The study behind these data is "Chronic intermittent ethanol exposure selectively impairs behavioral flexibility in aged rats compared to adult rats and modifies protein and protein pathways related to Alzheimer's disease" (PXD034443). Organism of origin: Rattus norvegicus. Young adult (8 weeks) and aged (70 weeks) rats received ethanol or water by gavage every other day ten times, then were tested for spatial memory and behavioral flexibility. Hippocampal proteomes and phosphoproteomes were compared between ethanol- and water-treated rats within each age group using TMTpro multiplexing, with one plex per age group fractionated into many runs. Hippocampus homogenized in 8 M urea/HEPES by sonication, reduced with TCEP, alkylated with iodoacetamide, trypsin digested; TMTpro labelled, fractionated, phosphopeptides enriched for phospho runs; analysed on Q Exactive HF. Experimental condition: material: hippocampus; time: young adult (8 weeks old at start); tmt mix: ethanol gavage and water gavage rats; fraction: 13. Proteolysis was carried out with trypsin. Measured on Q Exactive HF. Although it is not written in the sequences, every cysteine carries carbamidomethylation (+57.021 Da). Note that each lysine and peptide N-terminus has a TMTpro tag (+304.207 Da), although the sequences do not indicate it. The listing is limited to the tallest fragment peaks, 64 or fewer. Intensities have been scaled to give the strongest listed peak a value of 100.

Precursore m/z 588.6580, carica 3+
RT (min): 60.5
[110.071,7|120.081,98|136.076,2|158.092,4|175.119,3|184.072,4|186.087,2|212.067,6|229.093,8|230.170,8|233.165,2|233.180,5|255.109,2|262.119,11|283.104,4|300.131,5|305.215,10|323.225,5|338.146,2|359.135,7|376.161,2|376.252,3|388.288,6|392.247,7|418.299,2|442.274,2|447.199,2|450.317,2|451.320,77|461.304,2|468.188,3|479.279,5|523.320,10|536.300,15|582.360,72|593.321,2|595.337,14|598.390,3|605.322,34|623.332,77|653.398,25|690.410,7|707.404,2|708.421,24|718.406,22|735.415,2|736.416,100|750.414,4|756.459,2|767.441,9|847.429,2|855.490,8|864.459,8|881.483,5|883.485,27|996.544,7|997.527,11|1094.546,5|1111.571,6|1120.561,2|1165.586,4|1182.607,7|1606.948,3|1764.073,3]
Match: SSGSLFNNAMK - 99%
Modified residues: only the fixed ones; Calculated mass: 1762.9533 Da; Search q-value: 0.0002; Stretches of unproven order: none
Explained peaks: 120.08 -> Imm-F, 158.09 -> int. NA-28, 186.09 -> int. NA, 229.09 -> int. NN, 262.12 -> int. FN, 300.13 -> int. NNA, 305.22 -> tag ion, 376.16 -> int. FNN, 392.25 -> b1, 447.20 -> int. FNNA, 451.32 -> y1, 479.28 -> b2, 536.30 -> b3, 582.36 -> y2, 595.34 -> a4, 605.32 -> b4-18, 623.33 -> b4, 653.40 -> y3, 708.42 -> a5, 718.41 -> b5-18, 736.42 -> b5, 750.41 -> y4-17, 767.44 -> y4, 855.49 -> a6, 864.46 -> y5-17, 881.48 -> y5, 883.49 -> b6, 997.53 -> b7, 1094.55 -> b8-17, 1111.57 -> b8, 1165.59 -> b9-17, 1182.61 -> b9